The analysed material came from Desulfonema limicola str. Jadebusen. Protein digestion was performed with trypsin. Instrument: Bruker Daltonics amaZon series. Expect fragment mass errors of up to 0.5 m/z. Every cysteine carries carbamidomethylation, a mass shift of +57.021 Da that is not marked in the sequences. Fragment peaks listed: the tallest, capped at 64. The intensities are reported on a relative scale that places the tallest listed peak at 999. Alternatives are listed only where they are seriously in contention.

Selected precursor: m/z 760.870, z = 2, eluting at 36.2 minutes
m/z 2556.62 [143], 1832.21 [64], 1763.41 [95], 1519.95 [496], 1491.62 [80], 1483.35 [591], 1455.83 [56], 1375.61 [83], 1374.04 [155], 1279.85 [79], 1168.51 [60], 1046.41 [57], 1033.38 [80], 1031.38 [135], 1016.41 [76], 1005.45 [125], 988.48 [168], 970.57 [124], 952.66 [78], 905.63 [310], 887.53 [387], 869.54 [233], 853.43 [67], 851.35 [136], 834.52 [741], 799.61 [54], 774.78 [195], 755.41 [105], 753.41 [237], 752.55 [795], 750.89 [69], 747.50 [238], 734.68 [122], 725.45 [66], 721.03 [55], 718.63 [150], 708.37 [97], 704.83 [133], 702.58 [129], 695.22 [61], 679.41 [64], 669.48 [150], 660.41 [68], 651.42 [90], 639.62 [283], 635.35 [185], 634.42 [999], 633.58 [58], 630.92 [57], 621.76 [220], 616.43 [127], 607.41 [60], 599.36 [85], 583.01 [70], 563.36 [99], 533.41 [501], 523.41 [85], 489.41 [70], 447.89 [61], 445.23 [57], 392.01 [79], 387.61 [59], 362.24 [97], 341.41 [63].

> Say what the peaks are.
y3 +NTK = 362.24, y5 +GN = 533.41, y6 +T = 634.42, y7 +I = 747.50, y8 +S = 834.52, y9 +A = 905.63, y14++ = 704.83, b6 = 616.43, b9 +ASI = 887.53, b10 +T = 988.48, y13-H2O++ = 630.92, b6-NH3 = 599.36, b7-H2O = 669.48, b9-H2O = 869.54, b10-H2O = 970.57, y6 isotope = 635.35

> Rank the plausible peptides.
IEGSTQASITGNNTK - 0.99

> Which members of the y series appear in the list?
y3, y5, y6, y7, y8, y9 and y14.

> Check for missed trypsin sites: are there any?
No missed cleavages.

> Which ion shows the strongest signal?
It is y6 at m/z 634.42: the last 6 residues (TGNNTK), charge 1+.

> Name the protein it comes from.
Immunoglobulin-like fold-containing (dnl_50070, A0A975BC41), residues 180 to 194.